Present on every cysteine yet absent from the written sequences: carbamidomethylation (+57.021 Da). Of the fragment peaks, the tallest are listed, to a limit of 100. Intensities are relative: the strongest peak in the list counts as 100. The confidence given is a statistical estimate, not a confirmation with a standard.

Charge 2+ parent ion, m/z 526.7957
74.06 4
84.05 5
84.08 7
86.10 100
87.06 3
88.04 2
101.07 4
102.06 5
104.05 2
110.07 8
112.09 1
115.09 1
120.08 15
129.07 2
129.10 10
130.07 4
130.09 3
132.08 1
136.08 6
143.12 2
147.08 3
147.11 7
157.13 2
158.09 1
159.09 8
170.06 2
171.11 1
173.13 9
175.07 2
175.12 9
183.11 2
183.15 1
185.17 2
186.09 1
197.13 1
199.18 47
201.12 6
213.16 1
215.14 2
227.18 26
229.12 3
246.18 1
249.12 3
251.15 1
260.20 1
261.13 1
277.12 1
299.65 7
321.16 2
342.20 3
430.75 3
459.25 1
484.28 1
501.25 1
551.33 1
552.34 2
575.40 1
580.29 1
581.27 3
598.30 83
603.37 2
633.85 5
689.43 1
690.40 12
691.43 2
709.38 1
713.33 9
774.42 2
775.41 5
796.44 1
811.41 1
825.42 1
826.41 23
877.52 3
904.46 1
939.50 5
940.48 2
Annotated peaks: 175.12 [y1 +R]; 501.25 [y3 +YY]; 598.30 [y4 +P]; 299.65 [y4^2]; 713.33 [y5 +D]; 826.41 [y6 +L]; 939.50 [y7 +L]; 227.18 [b2 +LL]; 158.09 [y1-17]; 321.16 [y2-17]; 580.29 [y4-18]; 581.27 [y4-17]; 199.18 [a2]; 201.12 [int LD-28]; 229.12 [int LD]; 261.13 [int PY]; 342.20 [int LLD]; 86.10 [immonium L/I]; 88.04 [immonium D]; 112.09 [immonium R-17]; 136.08 [immonium Y]
Shortlist: {"LLLDPYYR": "80%", "ILLDPYYR": "20%"}
Observed mass: 1051.577 Da

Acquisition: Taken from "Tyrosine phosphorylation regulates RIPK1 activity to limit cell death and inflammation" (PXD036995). Source species: Homo sapiens. Experimental condition: strain: HEK293T; material: cells; genotype: overexpression of Flag-tagged human RIPK1; treatment: anti-Flag pull-down of Flag-RIPK1; extract: anti-Flag immunoprecipitate, in-gel tryptic digest. The protein sample was treated with trypsin for digestion. The instrument in this experiment was Orbitrap Fusion; ions were fragmented by HCD.